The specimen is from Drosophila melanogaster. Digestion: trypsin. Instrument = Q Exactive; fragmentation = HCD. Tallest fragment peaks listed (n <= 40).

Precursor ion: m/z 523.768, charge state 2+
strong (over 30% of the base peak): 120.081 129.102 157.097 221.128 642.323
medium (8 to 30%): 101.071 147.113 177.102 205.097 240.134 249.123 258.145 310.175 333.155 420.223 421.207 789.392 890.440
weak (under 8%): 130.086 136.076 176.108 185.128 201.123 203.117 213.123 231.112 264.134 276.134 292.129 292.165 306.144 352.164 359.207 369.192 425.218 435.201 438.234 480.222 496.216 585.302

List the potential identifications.
GVTFGFQYK (confidence 99%)

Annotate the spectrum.
- a(2), 129.102
- y(5), 642.323
- internal TF-28, 221.128
- imm F, 120.081
- b(2), 157.097
- y(2), 310.175
- y(6), 789.392
- internal GFQ, 333.155
- imm Q, 101.071
- y(7), 890.440
- b(3)-18, 240.134
- y(3)-17, 421.207
- y(1), 147.113
- b(3), 258.145
- internal FG, 205.097
- internal FG-28, 177.102
- y(3)-18, 420.223
- internal TF, 249.123
- y(4), 585.302
- internal FQ, 276.134
- y(3), 438.234
- internal TFG, 306.144
- imm Y, 136.076
- y(1)-17, 130.086
- internal FGFQ, 480.222
- y(2)-18, 292.165
- internal GFQY, 496.216
- internal TF-18, 231.112
- internal FGF, 352.164
- internal QY-28, 264.134
- internal VT, 201.123
- internal QY, 292.129